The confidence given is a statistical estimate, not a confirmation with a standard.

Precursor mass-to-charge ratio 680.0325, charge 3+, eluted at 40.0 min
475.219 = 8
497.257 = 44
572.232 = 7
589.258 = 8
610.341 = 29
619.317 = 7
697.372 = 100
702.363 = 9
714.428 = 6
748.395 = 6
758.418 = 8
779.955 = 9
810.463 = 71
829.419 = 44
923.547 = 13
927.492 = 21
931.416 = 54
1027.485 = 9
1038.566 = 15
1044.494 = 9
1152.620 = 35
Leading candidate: IAPVYDNLNDLLSLGQHR (confidence 0.99)
Mods: none
Elemental formula: C90H144N26O28
Mass error: +5.6 ppm
Matched intensity: 74%
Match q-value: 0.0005
From protein: 2-phytyl-1,4-beta-naphthoquinone methyltransferase, chloroplastic (MENG, Q3ED65)
Protein positions: 42-59
Measured neutral mass: 2037.076 Da
Stretches of unproven order: I1-A2, P3-V4, Y5-L8, G15-R18
What each peak is: 475.219 [PVYD internal] | 497.257 [y4] | 610.341 [y5] | 697.372 [y6] | 810.463 [y7] | 829.419 [y14++] | 923.547 [y8] | 927.492 [y16++] | 1038.566 [y9] | 1152.620 [y10]

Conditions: The sample was obtained from Arabidopsis thaliana. Conditions of this sample: strain: Col-0; time: 2.5 weeks growth; medium: soil, 16 hour photoperiod. Protein cleavage by trypsin. Instrument = Q Exactive.